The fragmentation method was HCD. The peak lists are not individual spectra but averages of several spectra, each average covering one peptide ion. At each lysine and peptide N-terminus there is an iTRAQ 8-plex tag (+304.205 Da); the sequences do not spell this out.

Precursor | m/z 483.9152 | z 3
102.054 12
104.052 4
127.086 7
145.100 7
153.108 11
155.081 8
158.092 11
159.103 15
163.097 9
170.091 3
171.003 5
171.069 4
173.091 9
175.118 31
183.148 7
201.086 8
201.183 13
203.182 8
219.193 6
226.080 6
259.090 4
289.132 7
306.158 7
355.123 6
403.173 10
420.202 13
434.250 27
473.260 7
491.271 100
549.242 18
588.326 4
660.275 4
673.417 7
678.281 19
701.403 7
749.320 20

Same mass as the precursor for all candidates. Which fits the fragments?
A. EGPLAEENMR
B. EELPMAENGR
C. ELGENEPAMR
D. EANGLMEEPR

Option A: EGPLAEENMR.

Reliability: 0.99
Assigned peaks: {"102.054": "E immonium", "104.052": "M immonium", "127.086": "internal GP-CO", "155.081": "internal GP", "158.092": "y1-NH3+", "173.091": "internal AE-CO", "175.118": "y1+", "201.086": "internal AE", "259.090": "internal EE", "289.132": "y2-NH3+", "306.158": "y2+", "403.173": "y3-NH3+", "420.202": "y3+", "434.250": "b1+", "473.260": "b2-H2O+", "491.271": "b2+", "549.242": "y4+", "588.326": "b3+", "660.275": "y5-H2O+", "673.417": "a4+", "678.281": "y5+", "701.403": "b4+", "749.320": "y6+"}